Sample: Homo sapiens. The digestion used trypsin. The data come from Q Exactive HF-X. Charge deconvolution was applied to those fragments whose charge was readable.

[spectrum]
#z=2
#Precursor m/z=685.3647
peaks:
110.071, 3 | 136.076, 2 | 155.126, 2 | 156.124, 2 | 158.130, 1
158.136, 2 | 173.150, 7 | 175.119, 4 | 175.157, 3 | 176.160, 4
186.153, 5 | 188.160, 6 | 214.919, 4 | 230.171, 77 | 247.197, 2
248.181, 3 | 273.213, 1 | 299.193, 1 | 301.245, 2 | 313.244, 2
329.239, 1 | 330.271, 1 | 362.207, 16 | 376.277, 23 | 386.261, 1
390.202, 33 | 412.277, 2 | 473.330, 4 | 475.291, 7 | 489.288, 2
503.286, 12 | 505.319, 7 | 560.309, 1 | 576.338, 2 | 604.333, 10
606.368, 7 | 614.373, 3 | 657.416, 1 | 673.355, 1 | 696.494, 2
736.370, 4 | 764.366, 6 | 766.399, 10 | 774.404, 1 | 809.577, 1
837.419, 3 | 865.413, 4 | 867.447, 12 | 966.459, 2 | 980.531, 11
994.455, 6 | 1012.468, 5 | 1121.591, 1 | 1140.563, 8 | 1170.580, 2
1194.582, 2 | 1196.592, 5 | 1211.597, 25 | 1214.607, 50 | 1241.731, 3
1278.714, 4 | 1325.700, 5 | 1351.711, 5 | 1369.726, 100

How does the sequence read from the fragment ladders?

Neutral precursor mass: 1368.715 Da, from m/z 685.3647 at charge 2+.

y series, C-terminal residue first, counted from water plus a proton (19.018):
y1 376.277: +357.259 = K(+229.16)
y2 505.319: +129.042 = E
y3 606.368: +101.049 = T
y4 766.399: +160.031 = C(+57.02)
y5 867.447: +101.048 = T
y6 980.531: +113.084 = L/I
MH+ minus the last y ion: 389.19 = C(+57.02) with the terminal +229.16

The b series goes from the N-terminus, and its starting value is a proton (1.007):
b1 390.202: +389.195 = C(+57.02) with the terminal +229.16
b2 503.286: +113.084 = L/I
b3 604.333: +101.047 = T
b4 764.366: +160.033 = C(+57.02)
b5 865.413: +101.047 = T
b6 994.455: +129.042 = E
Mass difference, last b ion to MH+ minus H2O: 357.26 = K(+229.16)

The matching sequence is [+229.1629]-C[+57.0215]LTC[+57.0215]TEK[+229.1629], which has a calculated mass of 1368.715 Da. Telling L from I takes more than these masses.

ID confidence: 0.99
Peak assignments:
- 230.171: tag ion
- 362.207: a1
- 376.277: y1
- 390.202: b1
- 475.291: a2
- 503.286: b2
- 505.319: y2
- 576.338: a3
- 604.333: b3
- 606.368: y3
- 736.370: a4
- 764.366: b4
- 766.399: y4
- 837.419: a5
- 865.413: b5
- 867.447: y5
- 966.459: a6
- 980.531: y6
- 994.455: b6
- 1369.726: precursor